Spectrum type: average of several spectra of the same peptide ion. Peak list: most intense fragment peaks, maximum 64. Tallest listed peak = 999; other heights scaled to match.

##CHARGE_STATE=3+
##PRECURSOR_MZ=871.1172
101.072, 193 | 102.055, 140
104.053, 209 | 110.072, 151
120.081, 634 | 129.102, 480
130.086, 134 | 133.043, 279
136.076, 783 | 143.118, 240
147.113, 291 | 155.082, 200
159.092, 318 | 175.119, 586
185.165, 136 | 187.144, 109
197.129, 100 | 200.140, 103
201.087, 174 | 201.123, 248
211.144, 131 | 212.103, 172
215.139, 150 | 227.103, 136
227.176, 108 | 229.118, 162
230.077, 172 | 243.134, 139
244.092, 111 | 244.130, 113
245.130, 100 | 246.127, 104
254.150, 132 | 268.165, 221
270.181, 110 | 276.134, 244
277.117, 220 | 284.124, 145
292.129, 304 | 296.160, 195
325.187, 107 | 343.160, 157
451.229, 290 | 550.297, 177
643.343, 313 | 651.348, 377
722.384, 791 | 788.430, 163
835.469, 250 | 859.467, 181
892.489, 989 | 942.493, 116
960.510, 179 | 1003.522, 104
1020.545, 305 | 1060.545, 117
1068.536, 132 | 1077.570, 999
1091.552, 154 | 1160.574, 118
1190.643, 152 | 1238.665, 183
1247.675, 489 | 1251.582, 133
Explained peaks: 175.12 (y1+ +R); 451.23 (y3+ +FE); 550.30 (y4+ +V); 651.35 (y5+ +T); 722.38 (y6+ +A); 835.47 (y7+ +I); 892.49 (y8+ +G); 1020.55 (y9+ +Q); 1077.57 (y10+ +G); 1190.64 (y11+ +L); 1247.68 (y12+ +G); 244.13 (b2+ +KD); 788.43 (b7+); 859.47 (b8+ +A); 960.51 (b9+ +T); 1091.55 (b10+ +M); 1251.58 (b11+ +C[+57.0215]); 1003.52 (y9-NH3+); 1060.55 (y10-NH3+); 227.10 (b2-NH3+); 325.19 (b3-H2O+); 942.49 (b9-H2O+); 201.12 (int. TV); 276.13 (int. QF); 277.12 (int. FE); 343.16 (int. DVQ); 101.07 (imm Q); 102.06 (imm E); 104.05 (imm M); 120.08 (imm F); 133.04 (imm C(cam))
Rank 1: KDVQFGLATMC[+57.0215]IGLGQGIATVFER
Posterior probability: 0.99
PTMs: carbamidomethylation on C11; Molecular formula: C115H187N31O34S2; Explained intensity: 59%; Cleavages seen: 17 of 23; Source protein: 3-ketoacyl-CoA thiolase FadA (fadA, P21151)

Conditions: Sample origin: Escherichia coli. Spectra were acquired by HCD fragmentation.